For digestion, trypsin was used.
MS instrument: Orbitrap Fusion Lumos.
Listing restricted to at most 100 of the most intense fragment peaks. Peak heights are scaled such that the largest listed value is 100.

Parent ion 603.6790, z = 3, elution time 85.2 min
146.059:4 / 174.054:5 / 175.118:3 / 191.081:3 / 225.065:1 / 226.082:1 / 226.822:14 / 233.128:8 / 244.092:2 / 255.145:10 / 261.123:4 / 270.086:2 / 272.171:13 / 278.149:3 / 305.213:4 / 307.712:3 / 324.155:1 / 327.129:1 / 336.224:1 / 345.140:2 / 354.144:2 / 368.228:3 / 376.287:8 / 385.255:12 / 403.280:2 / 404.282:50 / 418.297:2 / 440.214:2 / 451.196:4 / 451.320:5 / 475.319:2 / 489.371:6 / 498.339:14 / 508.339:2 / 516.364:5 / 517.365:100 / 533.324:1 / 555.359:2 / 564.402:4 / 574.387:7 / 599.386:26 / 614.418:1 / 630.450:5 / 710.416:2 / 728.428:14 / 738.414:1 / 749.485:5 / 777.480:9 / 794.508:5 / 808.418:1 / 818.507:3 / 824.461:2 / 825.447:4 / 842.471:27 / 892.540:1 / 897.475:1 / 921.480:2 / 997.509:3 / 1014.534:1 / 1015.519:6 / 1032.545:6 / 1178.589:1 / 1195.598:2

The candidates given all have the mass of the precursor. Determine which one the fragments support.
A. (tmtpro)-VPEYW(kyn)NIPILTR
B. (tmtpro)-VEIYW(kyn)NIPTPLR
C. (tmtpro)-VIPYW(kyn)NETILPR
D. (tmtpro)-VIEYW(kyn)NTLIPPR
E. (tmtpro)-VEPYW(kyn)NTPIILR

C
Matched b and y fragment ions: 3 for A, 4 for B, 13 for C, 4 for D and 3 for E.

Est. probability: 90%
Annotation: y1 175.118, int(NE-H2O) 226.082, int(PY-CO) 233.128, int(NE) 244.092, y2-NH3 255.145, int(PY) 261.123, y2 272.171, whole tag 305.213, int(NET-H2O) 327.129, int(NET) 345.140, int(YW(kyn)) 354.144, y3-NH3 368.228, a1 376.287, y3 385.255, b1 404.282, int(PYW(kyn)) 451.196, a2 489.371, y4 498.339, b2 517.365, y5 599.386, b3 614.418, y6-H2O 710.416, y6 728.428, a4 749.485, b4 777.480, y7-H2O 824.461, y7-NH3 825.447, y7 842.471, y8-H2O 1014.534, y8-NH3 1015.519, y8 1032.545, y9-NH3 1178.589, y9 1195.598